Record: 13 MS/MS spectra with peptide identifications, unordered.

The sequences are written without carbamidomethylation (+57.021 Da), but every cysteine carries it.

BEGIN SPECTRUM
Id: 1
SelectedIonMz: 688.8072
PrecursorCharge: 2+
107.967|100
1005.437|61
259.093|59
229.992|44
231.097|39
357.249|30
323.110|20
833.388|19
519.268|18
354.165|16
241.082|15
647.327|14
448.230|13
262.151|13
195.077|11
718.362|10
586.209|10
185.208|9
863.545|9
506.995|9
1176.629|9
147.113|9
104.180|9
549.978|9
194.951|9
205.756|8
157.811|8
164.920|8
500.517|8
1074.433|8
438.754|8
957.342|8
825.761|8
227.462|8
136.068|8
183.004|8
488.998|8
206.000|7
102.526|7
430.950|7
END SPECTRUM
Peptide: EELGDDAQAWSR, firm, 99%
Mods: none | Mass error: -0.4 ppm | Matched intensity: 40% | Bonds covered: 8 of 11 | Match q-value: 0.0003
Assignments: y2+ = 262.151; y3+ = 448.230; y4+ = 519.268; y5+ = 647.327; y6+ = 718.362; y7+ = 833.388; y9+ = 1005.437; b2+ = 259.093; b2-H2O+ = 241.082; b3-H2O+ = 354.165; a2+ = 231.097

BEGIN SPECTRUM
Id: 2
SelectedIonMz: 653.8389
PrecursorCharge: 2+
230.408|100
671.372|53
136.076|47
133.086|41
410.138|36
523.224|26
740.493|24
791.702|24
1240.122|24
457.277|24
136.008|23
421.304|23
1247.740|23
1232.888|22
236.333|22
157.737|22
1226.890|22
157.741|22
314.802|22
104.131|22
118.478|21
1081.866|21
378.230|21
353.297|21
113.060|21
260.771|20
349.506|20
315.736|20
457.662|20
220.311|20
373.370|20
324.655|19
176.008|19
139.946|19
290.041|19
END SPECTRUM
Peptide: DMYLIPLGAADK, good, 90%
Mods: none | Mass error: -0.5 ppm | Matched intensity: 17% | Bonds covered: 3 of 11 | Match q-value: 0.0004 | Taxon: Mus musculus
Assignments: y7+ = 671.372; b3+ = 410.138; b4+ = 523.224; imm. Y = 136.076

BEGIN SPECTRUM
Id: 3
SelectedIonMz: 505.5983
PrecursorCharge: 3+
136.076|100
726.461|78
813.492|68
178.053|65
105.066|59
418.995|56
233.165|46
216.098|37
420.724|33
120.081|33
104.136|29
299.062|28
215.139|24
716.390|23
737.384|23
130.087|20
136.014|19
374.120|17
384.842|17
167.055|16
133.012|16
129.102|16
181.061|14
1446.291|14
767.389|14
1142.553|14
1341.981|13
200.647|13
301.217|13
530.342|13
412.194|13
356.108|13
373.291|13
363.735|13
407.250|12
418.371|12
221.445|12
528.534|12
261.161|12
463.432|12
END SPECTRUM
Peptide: SQEDEISPVNKIR, good, 90%
Mods: none | Mass error: -0.4 ppm | Matched intensity: 24% | Bonds covered: 4 of 12 | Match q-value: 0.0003 | Taxon: Mus musculus
Assignments: y4+ = 530.342; y6+ = 726.461; y6++ = 363.735; y7+ = 813.492; y7++ = 407.250; b2+ = 216.098; internal EDE-H2O = 356.108; internal EDE = 374.120

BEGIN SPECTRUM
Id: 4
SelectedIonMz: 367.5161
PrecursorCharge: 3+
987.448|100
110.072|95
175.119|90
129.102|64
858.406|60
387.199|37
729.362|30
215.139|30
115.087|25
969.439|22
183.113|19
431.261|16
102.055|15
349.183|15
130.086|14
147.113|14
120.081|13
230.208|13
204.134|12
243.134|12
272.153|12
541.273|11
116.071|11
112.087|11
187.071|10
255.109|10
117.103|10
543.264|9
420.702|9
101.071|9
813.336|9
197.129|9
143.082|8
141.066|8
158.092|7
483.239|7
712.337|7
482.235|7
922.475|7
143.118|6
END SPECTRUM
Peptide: IEEGERPDR, firm, 99%
Mods: none | Mass error: +0.6 ppm | Matched intensity: 52% | Bonds covered: 6 of 8 | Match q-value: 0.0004 | Taxon: Mus musculus
Assignments: y1+ = 175.119; y3+ = 387.199; y4++ = 272.153; y6+ = 729.362; y7+ = 858.406; y8+ = 987.448; b2+ = 243.134; y1-NH3+ = 158.092; y6-NH3+ = 712.337; y7-H2O++ = 420.702; y8-H2O+ = 969.439; a2+ = 215.139; internal EG = 187.071; imm. E = 102.055; imm. R-NH3 = 112.087

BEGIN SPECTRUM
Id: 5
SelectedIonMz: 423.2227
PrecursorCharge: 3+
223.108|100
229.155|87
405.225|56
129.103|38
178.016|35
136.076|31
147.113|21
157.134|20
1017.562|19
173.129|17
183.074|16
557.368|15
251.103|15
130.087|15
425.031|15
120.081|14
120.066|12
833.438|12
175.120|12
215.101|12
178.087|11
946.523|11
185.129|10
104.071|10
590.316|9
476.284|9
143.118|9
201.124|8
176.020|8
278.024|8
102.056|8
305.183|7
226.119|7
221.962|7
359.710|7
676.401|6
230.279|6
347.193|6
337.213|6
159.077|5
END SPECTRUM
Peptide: SYALDKDVASAK, firm, 99%
Mods: none | Mass error: +0.5 ppm | Matched intensity: 41% | Bonds covered: 7 of 11 | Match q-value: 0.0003 | Taxon: Mus musculus
Assignments: y1+ = 147.113; y3+ = 305.183; y6+ = 590.316; y7++ = 359.710; y8+ = 833.438; y9+ = 946.523; y10+ = 1017.562; b2+ = 251.103; y1-H2O+ = 129.103; y1-NH3+ = 130.087; y2-NH3+ = 201.124; a2+ = 223.108; imm. Y = 136.076

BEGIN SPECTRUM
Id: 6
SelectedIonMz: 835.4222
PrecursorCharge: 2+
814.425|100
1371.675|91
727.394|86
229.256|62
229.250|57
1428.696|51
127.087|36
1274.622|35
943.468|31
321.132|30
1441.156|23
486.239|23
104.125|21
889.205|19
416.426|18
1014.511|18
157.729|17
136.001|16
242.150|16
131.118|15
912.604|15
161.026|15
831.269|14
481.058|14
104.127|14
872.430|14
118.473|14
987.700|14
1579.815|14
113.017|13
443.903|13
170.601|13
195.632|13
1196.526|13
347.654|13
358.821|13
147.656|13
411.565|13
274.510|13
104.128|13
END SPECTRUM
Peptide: LQGPPYAESPPCVVR, good, 90%
Mods: only the fixed ones | Mass error: +0.3 ppm | Matched intensity: 38% | Bonds covered: 6 of 14 | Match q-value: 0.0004
Assignments: y6+ = 727.394; y7+ = 814.425; y9+ = 1014.511; y11+ = 1274.622; y12+ = 1371.675; y13+ = 1428.696; b2+ = 242.150

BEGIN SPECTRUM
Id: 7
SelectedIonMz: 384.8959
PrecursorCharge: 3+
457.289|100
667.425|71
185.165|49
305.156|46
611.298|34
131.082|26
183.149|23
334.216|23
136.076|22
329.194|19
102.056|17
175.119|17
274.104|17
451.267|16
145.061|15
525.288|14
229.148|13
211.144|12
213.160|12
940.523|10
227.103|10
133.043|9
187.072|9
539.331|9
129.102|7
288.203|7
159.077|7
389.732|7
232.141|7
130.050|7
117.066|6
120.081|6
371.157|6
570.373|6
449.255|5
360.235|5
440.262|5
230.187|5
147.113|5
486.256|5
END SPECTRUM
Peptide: IVSGEPLPGRK, firm, 99%
Mods: none | Mass error: -0.3 ppm | Matched intensity: 64% | Bonds covered: 6 of 10 | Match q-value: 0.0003 | Taxon: Mus musculus
Assignments: y1+ = 147.113; y3+ = 360.235; y4+ = 457.289; y4++ = 229.148; y5+ = 570.373; y6+ = 667.425; y6++ = 334.216; y9+ = 940.523; b2+ = 213.160; b5+ = 486.256; y1-H2O+ = 129.102; y4-NH3+ = 440.262; y7-H2O++ = 389.732; a2+ = 185.165; internal SG-CO = 117.066; internal SG = 145.061; internal GE-CO = 159.077; internal PL-CO = 183.149; internal GE = 187.072; internal PL = 211.144; internal EP = 227.103; internal SGE = 274.104; internal SGEP = 371.157; imm. E = 102.056

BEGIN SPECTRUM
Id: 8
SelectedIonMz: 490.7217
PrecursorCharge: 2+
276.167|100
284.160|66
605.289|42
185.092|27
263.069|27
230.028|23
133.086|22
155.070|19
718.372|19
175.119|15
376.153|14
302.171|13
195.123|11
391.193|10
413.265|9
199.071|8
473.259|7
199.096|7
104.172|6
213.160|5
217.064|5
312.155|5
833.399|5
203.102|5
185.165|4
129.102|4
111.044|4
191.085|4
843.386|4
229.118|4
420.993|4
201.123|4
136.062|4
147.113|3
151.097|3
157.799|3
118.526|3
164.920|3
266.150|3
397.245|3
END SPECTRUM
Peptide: M[Oxidation]DIDDVTR, good, 95%
Mods: oxidation on M1 | Mass error: +0.8 ppm | Matched intensity: 46% | Bonds covered: 5 of 7 | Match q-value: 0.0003 | Taxon: Mus musculus
Assignments: y1+ = 175.119; y2+ = 276.167; y5+ = 605.289; y6+ = 718.372; y7+ = 833.399; b2+ = 263.069; b3+ = 376.153; b2-CH4SO+ = 199.071; b3-CH4SO+ = 312.155; internal VT = 201.123; internal DI = 229.118

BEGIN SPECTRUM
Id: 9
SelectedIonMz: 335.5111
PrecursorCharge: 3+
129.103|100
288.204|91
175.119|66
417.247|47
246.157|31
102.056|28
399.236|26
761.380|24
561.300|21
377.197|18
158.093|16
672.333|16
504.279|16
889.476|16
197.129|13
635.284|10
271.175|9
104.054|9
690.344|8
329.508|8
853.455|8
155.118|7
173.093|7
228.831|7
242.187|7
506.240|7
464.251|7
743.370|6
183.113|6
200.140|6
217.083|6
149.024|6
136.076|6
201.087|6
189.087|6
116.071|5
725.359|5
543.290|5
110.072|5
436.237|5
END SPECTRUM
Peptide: QLKEEMAR, firm, 99%
Mods: none | Mass error: -0.6 ppm | Matched intensity: 28% | Bonds covered: 5 of 7 | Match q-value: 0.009 | Taxon: Mus musculus
Assignments: y1+ = 175.119; y2+ = 246.157; y3+ = 377.197; y4+ = 506.240; y5+ = 635.284; y1-NH3+ = 158.093; precursor-H2O+++ = 329.508; imm. E = 102.056; imm. M = 104.054

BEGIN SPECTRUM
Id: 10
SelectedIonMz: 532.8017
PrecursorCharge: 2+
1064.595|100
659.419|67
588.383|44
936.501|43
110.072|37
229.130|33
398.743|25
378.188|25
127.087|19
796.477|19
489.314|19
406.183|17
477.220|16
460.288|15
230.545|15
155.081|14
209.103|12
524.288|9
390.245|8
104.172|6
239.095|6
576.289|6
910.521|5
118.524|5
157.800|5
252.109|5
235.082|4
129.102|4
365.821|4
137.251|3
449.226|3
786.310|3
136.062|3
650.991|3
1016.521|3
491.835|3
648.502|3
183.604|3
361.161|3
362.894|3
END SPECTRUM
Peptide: GPNHAVVSRK, firm, 99%
Mods: none | Mass error: +0.2 ppm | Matched intensity: 73% | Bonds covered: 6 of 9 | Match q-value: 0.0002 | Taxon: Bos taurus
Assignments: y3+ = 390.245; y4+ = 489.314; y5+ = 588.383; y6+ = 659.419; y7+ = 796.477; y7++ = 398.743; y8+ = 910.521; b2+ = 155.081; b4+ = 406.183; b5+ = 477.220; b6+ = 576.289; y1-H2O+ = 129.102; a2+ = 127.087; a4+ = 378.188; a5+ = 449.226; precursor-NH3++ = 524.288; precursor+ = 1064.595; internal HA = 209.103; internal NH = 252.109; imm. H = 110.072

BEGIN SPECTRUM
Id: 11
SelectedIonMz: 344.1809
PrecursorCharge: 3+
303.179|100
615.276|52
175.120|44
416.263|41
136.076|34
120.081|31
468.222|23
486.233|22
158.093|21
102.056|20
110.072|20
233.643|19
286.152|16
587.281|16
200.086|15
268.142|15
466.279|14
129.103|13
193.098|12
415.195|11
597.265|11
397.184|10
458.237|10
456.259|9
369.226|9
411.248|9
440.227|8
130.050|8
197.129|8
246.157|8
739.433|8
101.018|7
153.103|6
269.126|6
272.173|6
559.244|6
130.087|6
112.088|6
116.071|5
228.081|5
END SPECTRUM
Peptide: EREAELGAR, firm, 99%
Mods: none | Mass error: +0.5 ppm | Matched intensity: 63% | Bonds covered: 7 of 8 | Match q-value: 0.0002 | Taxon: Mus musculus
Assignments: y1+ = 175.120; y2+ = 246.157; y3+ = 303.179; y4+ = 416.263; b2+ = 286.152; b3+ = 415.195; b4+ = 486.233; b5+ = 615.276; y1-NH3+ = 158.093; b2-H2O+ = 268.142; b2-NH3+ = 269.126; b3-H2O+ = 397.184; b4-H2O+ = 468.222; b5-H2O+ = 597.265; a1+ = 102.056; a4+ = 458.237; a5+ = 587.281; imm. R-NH3 = 112.088

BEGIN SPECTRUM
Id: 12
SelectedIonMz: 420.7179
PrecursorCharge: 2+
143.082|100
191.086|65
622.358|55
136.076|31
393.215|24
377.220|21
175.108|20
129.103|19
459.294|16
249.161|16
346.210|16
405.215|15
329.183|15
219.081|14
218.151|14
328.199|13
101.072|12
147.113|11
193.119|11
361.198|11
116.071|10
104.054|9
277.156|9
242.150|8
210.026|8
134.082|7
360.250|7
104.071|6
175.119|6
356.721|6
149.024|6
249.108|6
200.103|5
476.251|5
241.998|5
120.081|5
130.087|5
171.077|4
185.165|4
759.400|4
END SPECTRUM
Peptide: SMYIQAK, firm, 99%
Mods: none | Mass error: +0.1 ppm | Matched intensity: 57% | Bonds covered: 5 of 6 | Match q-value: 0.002 | Taxon: Mus musculus
Assignments: y1+ = 147.113; y2+ = 218.151; y3+ = 346.210; y4+ = 459.294; y5+ = 622.358; b2+ = 219.081; y1-H2O+ = 129.103; y1-NH3+ = 130.087; y3-H2O+ = 328.199; y3-NH3+ = 329.183; a2+ = 191.086; internal QA = 200.103; internal IQ = 242.150; internal YI-CO = 249.161; internal YI = 277.156; internal YIQ = 405.215; internal YIQA = 476.251; imm. Q = 101.072; imm. M = 104.054; imm. Y = 136.076

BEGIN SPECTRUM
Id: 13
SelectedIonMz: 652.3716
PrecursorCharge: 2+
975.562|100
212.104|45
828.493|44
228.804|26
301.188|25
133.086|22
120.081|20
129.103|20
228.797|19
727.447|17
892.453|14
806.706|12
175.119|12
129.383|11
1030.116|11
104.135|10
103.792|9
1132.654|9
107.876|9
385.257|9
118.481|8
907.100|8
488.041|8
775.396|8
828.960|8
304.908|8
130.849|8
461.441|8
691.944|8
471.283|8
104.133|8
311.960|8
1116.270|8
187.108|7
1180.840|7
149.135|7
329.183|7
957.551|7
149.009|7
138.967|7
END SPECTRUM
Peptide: ATGVFTTLQPLR, good, 90%
Mods: none | Mass error: -0.7 ppm | Matched intensity: 48% | Bonds covered: 5 of 11 | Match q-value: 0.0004 | Taxon: Mus musculus
Assignments: y1+ = 175.119; y3+ = 385.257; y6+ = 727.447; y7+ = 828.493; y8+ = 975.562; b4+ = 329.183; y8-H2O+ = 957.551; b3-H2O+ = 212.104; a4+ = 301.188; imm. F = 120.081

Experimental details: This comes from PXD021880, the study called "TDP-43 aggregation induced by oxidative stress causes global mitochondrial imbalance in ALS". Sample: Mus musculus. Digested with trypsin. Acquisition instrument: Q Exactive HF. Processing: isotope clusters collapsed and converted to charge 1; other peaks left as measured.